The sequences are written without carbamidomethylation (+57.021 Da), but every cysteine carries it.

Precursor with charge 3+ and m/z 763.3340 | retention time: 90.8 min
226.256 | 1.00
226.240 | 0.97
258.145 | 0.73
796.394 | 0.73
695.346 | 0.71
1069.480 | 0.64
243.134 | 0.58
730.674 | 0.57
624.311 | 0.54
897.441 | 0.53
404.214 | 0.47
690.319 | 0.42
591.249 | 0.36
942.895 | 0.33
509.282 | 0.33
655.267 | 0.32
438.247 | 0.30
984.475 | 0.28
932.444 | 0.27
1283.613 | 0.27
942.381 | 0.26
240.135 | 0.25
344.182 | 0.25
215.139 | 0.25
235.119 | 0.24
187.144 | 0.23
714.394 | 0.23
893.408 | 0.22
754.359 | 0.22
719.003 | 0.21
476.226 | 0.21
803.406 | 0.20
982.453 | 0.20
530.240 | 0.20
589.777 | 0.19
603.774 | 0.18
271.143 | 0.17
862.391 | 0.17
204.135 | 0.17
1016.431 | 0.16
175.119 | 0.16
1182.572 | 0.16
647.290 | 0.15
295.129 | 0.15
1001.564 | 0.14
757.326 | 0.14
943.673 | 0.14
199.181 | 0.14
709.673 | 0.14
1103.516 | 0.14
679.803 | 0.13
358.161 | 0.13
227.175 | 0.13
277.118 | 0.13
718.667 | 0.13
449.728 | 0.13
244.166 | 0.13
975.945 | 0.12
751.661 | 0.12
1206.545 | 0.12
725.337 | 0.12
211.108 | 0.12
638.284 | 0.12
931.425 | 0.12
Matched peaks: 204.135 y2+ +GK, 438.247 y4+ +PH, 509.282 y5+ +A, 624.311 y6+ +D, 695.346 y7+ +A, 796.394 y8+ +T, 897.441 y9+ +T, 984.475 y10+ +S, 258.145 b3+ +SGI, 893.408 y17-H3PO4++, 240.135 b3-H2O+, 530.240 b10-H3PO4++, 1206.545 b11-H3PO4+, 603.774 b11-H3PO4++, 647.290 b12-H3PO4++, 730.674 prec-H3PO4+++, 757.326 prec-H2O+++
Assignment: SGIFPHFGS[Phospho]M[Oxidation]FSTTADAPHGK - 0.95
Elemental formula: C99H143N26O33PS
Error: +1.4 ppm
Source protein: Monosaccharide-sensing protein 1 (MSSP1, Q96290)
Residues: 319-339
Organism: Arabidopsis thaliana
Residues the ladder does not order: S1-I3, F4-F11, P18-H19, G20-K21

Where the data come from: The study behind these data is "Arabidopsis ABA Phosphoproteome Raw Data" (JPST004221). Taxon: Arabidopsis thaliana. Phosphopeptides enriched by HAMMOC (hydroxy acid-modified metal oxide chromatography); label-free quantification by data-dependent acquisition on a Q Exactive. Enzyme: trypsin. Instrument: Q Exactive; fragmentation: HCD.